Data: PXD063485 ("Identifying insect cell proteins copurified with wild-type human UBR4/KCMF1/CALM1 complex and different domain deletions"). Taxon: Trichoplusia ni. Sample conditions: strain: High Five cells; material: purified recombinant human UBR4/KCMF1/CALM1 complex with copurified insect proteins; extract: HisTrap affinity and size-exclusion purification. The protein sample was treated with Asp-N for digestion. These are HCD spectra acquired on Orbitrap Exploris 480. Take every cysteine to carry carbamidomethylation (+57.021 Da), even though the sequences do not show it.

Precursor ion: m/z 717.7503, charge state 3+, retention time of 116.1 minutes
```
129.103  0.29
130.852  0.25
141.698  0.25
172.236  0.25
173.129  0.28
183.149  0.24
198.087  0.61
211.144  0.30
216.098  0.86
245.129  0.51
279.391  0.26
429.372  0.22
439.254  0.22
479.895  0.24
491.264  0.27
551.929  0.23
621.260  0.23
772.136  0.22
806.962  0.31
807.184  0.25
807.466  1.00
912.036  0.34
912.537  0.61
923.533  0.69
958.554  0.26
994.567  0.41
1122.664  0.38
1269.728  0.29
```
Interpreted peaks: y8 (923.533) | y9 +A (994.567) | y10 +K (1122.664) | y11 +F (1269.728) | y14(2+) +PFV (806.962) | y16(2+) +PL (912.036) | b3 +GAS (216.098) | b3-H2O (198.087) | internal PFVF (491.264) | y16(2+)+i (912.537)
Best hit: GASLPLPFVFKAPIRPDLVN, 90%
Molecular formula: C103H163N25O25
Calculated mass: 2150.2252 Da
Intensity explained: 47%
Organism: Trichoplusia ni
Cleavage: one end was not made by the enzyme